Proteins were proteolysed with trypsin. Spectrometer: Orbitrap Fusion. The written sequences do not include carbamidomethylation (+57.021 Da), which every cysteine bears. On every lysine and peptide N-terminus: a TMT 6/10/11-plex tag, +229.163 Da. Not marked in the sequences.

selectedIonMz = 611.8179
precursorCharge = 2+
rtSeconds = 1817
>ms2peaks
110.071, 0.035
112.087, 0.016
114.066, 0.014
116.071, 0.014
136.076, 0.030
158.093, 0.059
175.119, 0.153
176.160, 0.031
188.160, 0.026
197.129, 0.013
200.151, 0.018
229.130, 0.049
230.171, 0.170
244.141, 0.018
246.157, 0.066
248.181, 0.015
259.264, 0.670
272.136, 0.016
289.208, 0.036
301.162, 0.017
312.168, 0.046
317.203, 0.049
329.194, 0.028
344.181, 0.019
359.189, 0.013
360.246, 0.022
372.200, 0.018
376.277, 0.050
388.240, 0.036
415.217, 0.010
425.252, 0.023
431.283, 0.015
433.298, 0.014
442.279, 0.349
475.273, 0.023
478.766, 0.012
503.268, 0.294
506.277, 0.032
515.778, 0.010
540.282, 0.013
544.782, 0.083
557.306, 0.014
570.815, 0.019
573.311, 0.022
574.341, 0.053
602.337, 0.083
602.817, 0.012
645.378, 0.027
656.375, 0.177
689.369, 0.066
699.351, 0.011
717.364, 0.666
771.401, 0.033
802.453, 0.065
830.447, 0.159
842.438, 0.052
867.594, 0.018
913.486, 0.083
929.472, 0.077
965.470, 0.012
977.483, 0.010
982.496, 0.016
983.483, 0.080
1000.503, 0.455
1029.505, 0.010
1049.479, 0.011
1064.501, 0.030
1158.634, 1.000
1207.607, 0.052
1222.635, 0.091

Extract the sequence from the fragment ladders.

The precursor, m/z 611.8179 with charge state 2+, has neutral mass 1221.621 Da.

y-ion ladder, read starting at the C-terminus, from H2O plus a proton (19.018):
y1 175.119: +156.101 = R
y2 246.157: +71.038 = A
y4 506.277: +260.120 = possibly L/I + M(+15.99), or P + Y
Subtracting the last y ion from MH+: 716.35 = a gap, left open

b ladder, starting at 1.007 for a proton, read from the N-terminus:
b1 317.203: +316.196 = S with the terminal +229.16
b2 388.240: +71.037 = A
b3 503.268: +115.028 = D
b4 602.337: +99.069 = V
b5 717.364: +115.027 = D
b6 830.447: +113.083 = L/I
b7 977.483: +147.036 = M(+15.99)
Remaining mass between the last b ion and MH+ - H2O: 227.13 = possibly A + R, or L/I + N, or Q + V

We match the spectrum to SADVDLM[+15.9949]AR, calculated mass 1221.623 Da. The steps do not tell L from I, so the letters chosen there are not shown by the ladders.

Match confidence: 99%
Peak labels:
R-NH3 immonium 112.087
y1-NH3 158.093
y1 175.119
y2-NH3 229.130
whole tag 230.171
y2 246.157
a1 289.208
b1 317.203
y3-CH4SO 329.194
a2 360.246
b2 388.240
y4-CH4SO 442.279
a3 475.273
b3 503.268
y4 506.277
y5-CH4SO 557.306
a4 574.341
b4 602.337
p-H2O²⁺ 602.817
y6-CH4SO 656.375
a5 689.369
b5-H2O 699.351
b5 717.364
y7-CH4SO 771.401
a6 802.453
b6 830.447
y8-CH4SO 842.438
b7-CH4SO 913.486
b7 977.483
p 1222.635